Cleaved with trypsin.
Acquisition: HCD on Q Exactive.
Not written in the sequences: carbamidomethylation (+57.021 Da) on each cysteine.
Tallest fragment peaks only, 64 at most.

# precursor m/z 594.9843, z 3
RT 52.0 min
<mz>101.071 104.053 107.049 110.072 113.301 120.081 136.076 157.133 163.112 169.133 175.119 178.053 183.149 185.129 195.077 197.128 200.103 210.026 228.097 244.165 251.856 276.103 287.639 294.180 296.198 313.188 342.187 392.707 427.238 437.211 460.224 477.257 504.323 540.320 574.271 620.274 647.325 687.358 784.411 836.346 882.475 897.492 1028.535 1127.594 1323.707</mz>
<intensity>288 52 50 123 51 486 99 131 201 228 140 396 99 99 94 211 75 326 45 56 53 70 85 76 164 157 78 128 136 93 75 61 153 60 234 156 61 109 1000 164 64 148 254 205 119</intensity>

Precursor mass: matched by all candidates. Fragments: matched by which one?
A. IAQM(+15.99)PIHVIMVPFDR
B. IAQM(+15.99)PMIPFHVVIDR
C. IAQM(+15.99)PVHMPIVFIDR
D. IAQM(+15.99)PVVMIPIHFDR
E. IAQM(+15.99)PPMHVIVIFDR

D
Series b and y, matched ions: 6 for A, 5 for B, 6 for C, 14 for D and 6 for E.

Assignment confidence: confident, 99%
Identified fragments: 784.411 y6, 120.081 F immonium, 101.071 Q immonium, 1028.535 y8, 574.271 y4, 169.133 int(PV-CO), 197.128 int(PV), 1127.594 y9, 296.198 int(PVV), 313.188 b3, 897.492 y7, 175.119 y1, 427.238 int(PVVM), 157.133 a2, 392.707 y6^2, 110.072 H immonium, 1323.707 y11, 687.358 y5, 185.129 b2, 437.211 y3, 287.639 y4^2, 200.103 int(AQ), 460.224 b4, 276.103 int(QM(+15.99)), 540.320 int(PVVMI), 104.053 M immonium